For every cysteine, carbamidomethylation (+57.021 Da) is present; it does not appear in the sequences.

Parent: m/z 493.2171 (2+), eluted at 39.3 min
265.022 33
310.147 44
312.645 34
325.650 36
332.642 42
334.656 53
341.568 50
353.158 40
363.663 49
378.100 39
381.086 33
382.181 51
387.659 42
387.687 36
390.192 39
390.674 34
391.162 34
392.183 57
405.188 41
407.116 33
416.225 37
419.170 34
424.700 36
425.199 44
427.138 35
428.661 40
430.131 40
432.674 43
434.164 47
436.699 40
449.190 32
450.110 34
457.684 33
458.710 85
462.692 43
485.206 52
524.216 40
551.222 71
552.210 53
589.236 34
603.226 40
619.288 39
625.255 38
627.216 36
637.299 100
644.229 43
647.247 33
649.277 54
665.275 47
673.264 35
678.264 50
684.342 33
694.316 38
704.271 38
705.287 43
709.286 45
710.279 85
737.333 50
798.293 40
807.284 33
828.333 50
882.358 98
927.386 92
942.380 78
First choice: QFDM(+15.99)LCR
Est. probability: 60%
Peak assignments: 391.162 = b3

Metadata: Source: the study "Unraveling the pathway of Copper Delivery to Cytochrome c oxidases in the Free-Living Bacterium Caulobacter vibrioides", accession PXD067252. Biological source: Caulobacter vibrioides NA1000. The proteins underwent trypsin digestion. MS instrument: timsTOF Pro.